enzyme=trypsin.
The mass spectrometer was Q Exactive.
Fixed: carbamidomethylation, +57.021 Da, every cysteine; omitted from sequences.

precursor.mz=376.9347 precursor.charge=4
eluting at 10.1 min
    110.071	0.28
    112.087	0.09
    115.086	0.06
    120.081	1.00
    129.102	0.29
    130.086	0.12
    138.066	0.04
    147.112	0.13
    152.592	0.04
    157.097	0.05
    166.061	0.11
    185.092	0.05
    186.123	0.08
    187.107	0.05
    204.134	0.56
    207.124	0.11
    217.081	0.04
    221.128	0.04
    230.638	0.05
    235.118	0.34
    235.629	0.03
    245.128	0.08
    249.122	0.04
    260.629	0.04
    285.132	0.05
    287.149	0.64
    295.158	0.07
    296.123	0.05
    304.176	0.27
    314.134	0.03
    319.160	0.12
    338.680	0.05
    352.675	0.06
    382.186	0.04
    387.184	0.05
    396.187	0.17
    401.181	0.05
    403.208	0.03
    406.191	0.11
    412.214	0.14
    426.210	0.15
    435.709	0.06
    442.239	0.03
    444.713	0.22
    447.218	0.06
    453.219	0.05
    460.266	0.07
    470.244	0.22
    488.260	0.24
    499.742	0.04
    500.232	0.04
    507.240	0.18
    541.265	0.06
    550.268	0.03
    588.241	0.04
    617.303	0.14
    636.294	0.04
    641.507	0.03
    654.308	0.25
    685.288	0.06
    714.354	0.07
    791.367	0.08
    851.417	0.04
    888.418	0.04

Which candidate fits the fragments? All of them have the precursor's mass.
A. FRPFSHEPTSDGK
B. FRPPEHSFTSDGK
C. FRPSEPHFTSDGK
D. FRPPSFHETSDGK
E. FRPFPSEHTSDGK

FRPSEPHFTSDGK, candidate C.

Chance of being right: 99%
Fragment ions: 120.081: Imm-F | 287.149: b2-NH3 | 204.134: y2 | 235.118: int. PH | 129.102: y1-H2O | 110.071: Imm-H | 304.176: b2 | 654.308: y6 | 488.260: b4 | 444.713: y8²⁺ | 507.240: y5 | 396.187: y7²⁺ | 426.210: b7²⁺ | 617.303: b5 | 147.112: y1 | 319.160: y3 | 130.086: y1-NH3 | 207.124: int. PH-CO | 406.191: y4 | 112.087: Imm-R-NH3 | 186.123: y2-H2O | 791.367: y7 | 460.266: a4 | 714.354: b6 | 541.265: b9-H2O²⁺ | 685.288: int. PHFTSD | 435.709: y8-H2O²⁺ | 285.132: int. HF | 157.097: int. PS-CO | 387.184: y7-H2O²⁺ | 185.092: int. PS | 187.107: y2-NH3 | 296.123: int. PSE-H2O | 453.219: y12³⁺ | 851.417: b7 | 888.418: y8 | 217.081: int. SE | 221.128: int. FT-CO | 249.122: int. FT | 499.742: b8²⁺ | 500.232: y9-H2O²⁺ | 152.592: b2²⁺ | 382.186: int. PHF | 636.294: y6-H2O | 314.134: int. PSE | 550.268: b9²⁺ | 235.629: b4-H2O²⁺